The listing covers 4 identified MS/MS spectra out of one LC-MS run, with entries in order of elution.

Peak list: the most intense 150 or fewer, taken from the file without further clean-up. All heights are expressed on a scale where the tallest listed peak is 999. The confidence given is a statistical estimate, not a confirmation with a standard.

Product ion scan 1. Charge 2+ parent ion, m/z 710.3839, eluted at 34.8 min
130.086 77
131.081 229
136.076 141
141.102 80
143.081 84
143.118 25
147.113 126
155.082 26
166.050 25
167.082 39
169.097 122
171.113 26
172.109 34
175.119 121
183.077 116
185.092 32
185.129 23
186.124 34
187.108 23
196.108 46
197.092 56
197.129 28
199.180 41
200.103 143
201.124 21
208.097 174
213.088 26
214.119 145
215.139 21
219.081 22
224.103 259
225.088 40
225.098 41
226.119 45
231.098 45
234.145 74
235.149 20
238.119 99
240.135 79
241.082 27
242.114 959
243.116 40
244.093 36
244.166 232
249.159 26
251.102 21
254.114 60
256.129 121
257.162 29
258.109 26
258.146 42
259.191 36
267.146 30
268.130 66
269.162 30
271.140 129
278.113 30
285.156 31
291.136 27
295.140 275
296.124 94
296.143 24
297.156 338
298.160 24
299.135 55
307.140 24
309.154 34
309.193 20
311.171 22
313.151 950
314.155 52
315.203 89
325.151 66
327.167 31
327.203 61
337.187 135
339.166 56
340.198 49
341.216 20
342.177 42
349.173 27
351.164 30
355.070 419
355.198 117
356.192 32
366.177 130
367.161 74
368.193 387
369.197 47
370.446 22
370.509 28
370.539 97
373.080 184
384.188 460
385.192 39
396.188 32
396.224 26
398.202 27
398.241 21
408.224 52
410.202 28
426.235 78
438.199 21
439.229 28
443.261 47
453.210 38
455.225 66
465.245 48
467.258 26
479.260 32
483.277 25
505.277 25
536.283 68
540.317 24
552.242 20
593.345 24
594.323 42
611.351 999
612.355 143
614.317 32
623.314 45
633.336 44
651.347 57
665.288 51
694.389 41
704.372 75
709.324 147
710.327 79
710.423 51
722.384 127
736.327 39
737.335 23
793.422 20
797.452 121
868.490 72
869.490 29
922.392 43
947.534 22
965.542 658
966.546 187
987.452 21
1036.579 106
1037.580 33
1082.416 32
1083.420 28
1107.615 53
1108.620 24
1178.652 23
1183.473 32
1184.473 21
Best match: (ac)-AQAAAPASVPAQAPK
ID confidence: very high
Ion assignments:
  611.351 y6
  242.114 b2
  313.151 b3
  965.542 y10
  384.188 b4
  368.193 int PAQA
  297.156 int PAQ
  295.140 b3-H2O
  224.103 b2-H2O
  244.166 y2
  966.546 y10 M+1
  214.119 a2
  200.103 int QA
  612.355 y6 M+1
  366.177 b4-H2O
  271.140 int QAA
  147.113 y1
  169.097 int AP
  797.452 y8
  256.129 int PAS
  355.198 int PASV
  1036.579 y11
  238.119 int PAS-H2O
  296.124 b3-NH3
  315.203 y3
  143.081 int AA
  141.102 int AP-CO
  240.135 int AAP
  426.235 y4-NH3
  130.086 y1-NH3
  367.161 b4-NH3
  868.490 y9
  455.225 b5
  1107.615 y12
  314.155 b3 M+1
  465.245 int PAQAP
  443.261 y4
  369.197 int PAQA M+1
  623.314 b7
  258.146 int ASV
  342.177 int QAAA
  594.323 y6-NH3
  225.088 b2-NH3
  243.116 b2 M+1
  385.192 b4 M+1
  172.109 int QA-CO
  1037.580 y11 M+1
  356.192 a4
  327.167 int APAS
  285.156 a3
  869.490 y9 M+1
  197.129 int VP
  396.224 int VPAQ
  483.277 y10^2
  296.143 b3-H2O M+1
  298.160 int PAQ M+1
  1108.620 y12 M+1
  187.108 int SV
  1178.652 y13
  311.171 int AAAP
  947.534 y10-H2O
  438.199 b5-NH3

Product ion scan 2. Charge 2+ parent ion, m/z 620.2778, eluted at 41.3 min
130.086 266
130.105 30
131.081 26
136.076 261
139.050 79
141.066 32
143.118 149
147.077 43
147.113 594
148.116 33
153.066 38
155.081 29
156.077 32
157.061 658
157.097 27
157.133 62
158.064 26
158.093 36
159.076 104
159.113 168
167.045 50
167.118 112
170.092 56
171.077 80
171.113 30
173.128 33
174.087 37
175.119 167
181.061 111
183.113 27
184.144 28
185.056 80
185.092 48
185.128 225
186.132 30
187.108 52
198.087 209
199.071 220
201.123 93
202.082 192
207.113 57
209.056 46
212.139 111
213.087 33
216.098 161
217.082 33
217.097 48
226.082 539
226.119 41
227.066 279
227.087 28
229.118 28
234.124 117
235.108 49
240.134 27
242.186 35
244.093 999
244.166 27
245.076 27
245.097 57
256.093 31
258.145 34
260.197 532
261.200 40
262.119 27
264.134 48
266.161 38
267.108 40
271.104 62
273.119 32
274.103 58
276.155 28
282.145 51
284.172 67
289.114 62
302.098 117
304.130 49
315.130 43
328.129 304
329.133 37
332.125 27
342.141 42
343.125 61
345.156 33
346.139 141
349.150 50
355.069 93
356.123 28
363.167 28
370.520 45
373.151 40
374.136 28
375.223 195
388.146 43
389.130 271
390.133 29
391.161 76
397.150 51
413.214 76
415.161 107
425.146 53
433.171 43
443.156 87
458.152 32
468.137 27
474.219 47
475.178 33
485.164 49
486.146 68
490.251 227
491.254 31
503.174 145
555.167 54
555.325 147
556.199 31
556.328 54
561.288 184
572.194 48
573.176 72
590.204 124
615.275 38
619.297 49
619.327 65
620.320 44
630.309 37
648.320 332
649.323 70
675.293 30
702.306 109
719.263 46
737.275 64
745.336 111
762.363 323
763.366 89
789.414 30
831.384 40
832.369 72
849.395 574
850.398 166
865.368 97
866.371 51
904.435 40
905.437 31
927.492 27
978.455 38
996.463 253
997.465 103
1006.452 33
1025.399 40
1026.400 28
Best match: (ac)-SNFSNSADDIK
ID confidence: very high
Ion assignments:
  244.093 b2
  147.113 y1
  849.395 y8
  226.082 b2-H2O
  260.197 y2
  648.320 y6
  762.363 y7
  227.066 b2-NH3
  389.130 int SADD
  130.086 y1-NH3
  996.463 y9
  490.251 y4
  375.223 y3
  202.082 int SN
  561.288 y5
  850.398 y8 M+1
  216.098 a2
  302.098 int ADD
  234.124 int NF-CO
  745.336 y7-NH3
  159.076 int SA
  997.465 y9 M+1
  201.123 int DI-CO
  763.366 y7 M+1
  391.161 b3
  832.369 y8-NH3
  649.323 y6 M+1
  271.104 int SNS-H2O
  289.114 int SNS
  274.103 int SAD
  207.113 int FS-CO
  245.097 b2 M+1
  349.150 int NFS
  235.108 int FS
  217.097 int FS-H2O
  388.146 int NSAD
  831.384 y8-H2O
  261.200 y2 M+1
  373.151 b3-H2O
  978.455 y9-H2O
  630.309 y6-H2O
  174.087 int SN-CO
  242.186 y2-H2O
  148.116 y1 M+1
  273.119 int NSA
  141.066 int SA-H2O
  491.254 y4 M+1
  256.093 int SAD-H2O
  390.133 int SADD M+1
  374.136 b3-NH3
  227.087 b2-H2O M+1
  229.118 int DI
  363.167 a3
  262.119 int NF
  131.081 int SA-CO

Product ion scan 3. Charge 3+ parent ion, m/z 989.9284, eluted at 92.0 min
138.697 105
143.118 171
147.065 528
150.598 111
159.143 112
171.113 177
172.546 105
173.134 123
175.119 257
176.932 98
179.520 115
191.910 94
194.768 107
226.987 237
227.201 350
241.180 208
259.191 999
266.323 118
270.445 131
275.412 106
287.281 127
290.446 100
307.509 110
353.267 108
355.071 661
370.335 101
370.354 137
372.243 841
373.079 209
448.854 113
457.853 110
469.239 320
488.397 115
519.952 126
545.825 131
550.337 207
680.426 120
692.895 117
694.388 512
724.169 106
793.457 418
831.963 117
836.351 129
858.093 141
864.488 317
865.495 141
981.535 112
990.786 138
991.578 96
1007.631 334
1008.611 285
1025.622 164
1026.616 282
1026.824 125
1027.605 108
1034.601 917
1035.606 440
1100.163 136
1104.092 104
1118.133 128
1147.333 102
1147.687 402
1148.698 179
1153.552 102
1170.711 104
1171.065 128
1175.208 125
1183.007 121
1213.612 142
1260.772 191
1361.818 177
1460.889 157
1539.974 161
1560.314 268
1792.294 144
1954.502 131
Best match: GIQTSPVLLASLGVGLVTLLGLAVGSYLVR selected as M+1
ID confidence: high
Ion assignments:
  1034.601 y10
  694.388 y6
  1035.606 y10 M+1
  793.457 y7
  1147.687 y11
  469.239 b5-H2O
  864.488 y8
  175.119 y1
  550.337 y4
  1260.772 y12
  1148.698 y11 M+1
  171.113 b2
  1361.818 y13
  143.118 a2
  1460.889 y14
  865.495 y8 M+1

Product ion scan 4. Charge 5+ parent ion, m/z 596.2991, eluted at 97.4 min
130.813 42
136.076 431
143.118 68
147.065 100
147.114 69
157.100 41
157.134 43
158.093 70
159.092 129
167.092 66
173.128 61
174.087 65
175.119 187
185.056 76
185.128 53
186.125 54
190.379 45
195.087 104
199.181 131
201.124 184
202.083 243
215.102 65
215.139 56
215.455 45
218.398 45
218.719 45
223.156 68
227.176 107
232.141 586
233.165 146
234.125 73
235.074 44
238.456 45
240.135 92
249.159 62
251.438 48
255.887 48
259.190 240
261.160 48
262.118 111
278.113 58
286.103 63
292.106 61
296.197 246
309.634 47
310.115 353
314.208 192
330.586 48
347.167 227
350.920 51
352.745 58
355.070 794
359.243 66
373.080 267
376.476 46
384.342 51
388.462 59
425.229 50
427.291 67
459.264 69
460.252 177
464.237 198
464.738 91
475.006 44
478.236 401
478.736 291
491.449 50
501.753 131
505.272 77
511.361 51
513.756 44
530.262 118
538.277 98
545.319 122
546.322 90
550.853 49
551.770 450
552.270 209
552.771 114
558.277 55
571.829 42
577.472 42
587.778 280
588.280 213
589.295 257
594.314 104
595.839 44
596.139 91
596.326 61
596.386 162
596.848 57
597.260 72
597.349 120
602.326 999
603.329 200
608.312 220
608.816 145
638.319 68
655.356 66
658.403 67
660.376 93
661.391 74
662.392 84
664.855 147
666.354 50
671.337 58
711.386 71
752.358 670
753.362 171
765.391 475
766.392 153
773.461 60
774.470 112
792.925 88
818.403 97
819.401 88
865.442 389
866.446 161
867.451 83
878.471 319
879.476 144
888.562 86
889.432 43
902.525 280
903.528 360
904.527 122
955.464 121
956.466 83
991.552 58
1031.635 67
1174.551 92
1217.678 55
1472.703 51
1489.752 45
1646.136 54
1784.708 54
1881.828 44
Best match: VDDKVNFHFILFNNVDGHLYELDGR selected as M+1
ID confidence: high
Ion assignments:
  752.358 y6
  232.141 y2
  551.770 b9^2
  136.076 imm(Y)
  478.236 b8^2
  865.442 y7
  310.115 int DGH
  478.736 b8^2 M+1
  587.778 y10^2
  589.295 y5
  347.167 y3
  608.312 b10^2
  588.280 y10^2 M+1
  552.270 b9^2 M+1
  175.119 y1
  460.252 y4
  753.362 y6 M+1
  866.446 y7 M+1
  664.855 b11^2
  608.816 b10^2 M+1
  501.753 y8^2
  955.464 b8
  530.262 y9^2
  552.771 b9^2 M+2
  818.403 b7
  1174.551 y10
  819.401 b7 M+1
  956.466 b8 M+1
  867.451 y7 M+2
  158.093 y1-NH3
  215.102 b2
  174.087 y3^2
  671.337 b6

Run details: The sample comes from Homo sapiens. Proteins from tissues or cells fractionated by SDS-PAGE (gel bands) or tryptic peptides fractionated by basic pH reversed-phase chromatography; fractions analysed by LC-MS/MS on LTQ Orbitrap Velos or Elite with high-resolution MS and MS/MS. Sample conditions: clinical group: histologically normal; time: fetal; material: ovary; extract: SDS-PAGE gel protein fractionation; method: gel fractionation, LTQ Orbitrap Velos; fraction: 20. Digestion of the proteins employed trypsin. Spectra were acquired by HCD fragmentation.